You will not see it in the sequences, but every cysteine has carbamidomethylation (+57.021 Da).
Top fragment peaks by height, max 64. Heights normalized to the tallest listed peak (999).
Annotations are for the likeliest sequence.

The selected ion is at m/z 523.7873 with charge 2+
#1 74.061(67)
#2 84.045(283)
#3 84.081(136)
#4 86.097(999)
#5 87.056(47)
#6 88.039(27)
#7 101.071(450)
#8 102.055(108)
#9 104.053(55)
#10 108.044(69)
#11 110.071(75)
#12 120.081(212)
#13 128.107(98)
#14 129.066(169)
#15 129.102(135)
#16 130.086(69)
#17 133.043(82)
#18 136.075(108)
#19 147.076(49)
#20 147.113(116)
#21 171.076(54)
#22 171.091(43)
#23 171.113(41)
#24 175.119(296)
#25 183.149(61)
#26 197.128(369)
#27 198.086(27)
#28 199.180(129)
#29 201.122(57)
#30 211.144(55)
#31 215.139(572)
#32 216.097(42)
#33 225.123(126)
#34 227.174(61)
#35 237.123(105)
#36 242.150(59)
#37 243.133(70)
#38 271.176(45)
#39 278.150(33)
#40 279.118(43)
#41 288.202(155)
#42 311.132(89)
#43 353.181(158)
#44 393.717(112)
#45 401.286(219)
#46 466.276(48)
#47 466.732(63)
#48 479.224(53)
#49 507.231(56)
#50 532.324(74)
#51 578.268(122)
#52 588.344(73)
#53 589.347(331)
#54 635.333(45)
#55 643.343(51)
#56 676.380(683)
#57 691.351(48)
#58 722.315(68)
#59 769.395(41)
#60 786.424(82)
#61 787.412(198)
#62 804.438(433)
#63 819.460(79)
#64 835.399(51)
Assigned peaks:
175.119 y(1)+ +R
288.202 y(2)+ +L
401.286 y(3)+ +L
532.324 y(4)+ +M
589.347 y(5)+ +G
676.380 y(6)+ +S
804.438 y(7)+ +Q
243.133 b(2)+ +EI
271.176 y(2)-NH3+
786.424 y(7)-H2O+
787.412 y(7)-NH3+
393.717 y(7)-H2O++
225.123 b(2)-H2O+
353.181 b(3)-H2O+
102.055 a(1)+
215.139 a(2)+
198.086 internal QS-H2O
199.180 internal LL-CO
216.097 internal QS
227.174 internal LL
242.150 internal IQ
84.045 immonium E-H2O
86.097 immonium L/I
101.071 immonium Q
104.053 immonium M
Proposed peptide: EIQSGMLLR 99%
PTMs: none
Monoisotopic mass: 1045.5590 Da
Intensity explained: 64%
Cleavages seen: 7 of 8
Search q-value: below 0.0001
Protein match: Inositol polyphosphate-4-phosphatase type I A (Inpp4a, Q9EPW0)
Residues: 747-755
Protein's organism: Mus musculus
Measured neutral mass: 1045.560 Da

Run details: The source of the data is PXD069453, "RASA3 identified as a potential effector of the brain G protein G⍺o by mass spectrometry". Species: Mus musculus. Recorded for this sample: material: whole brain lysate immunoprecipitate; treatment: control IgG IP; extract: gel plug in-gel tryptic digest. Digestion protease: trypsin. Acquisition was done on Q Exactive Plus.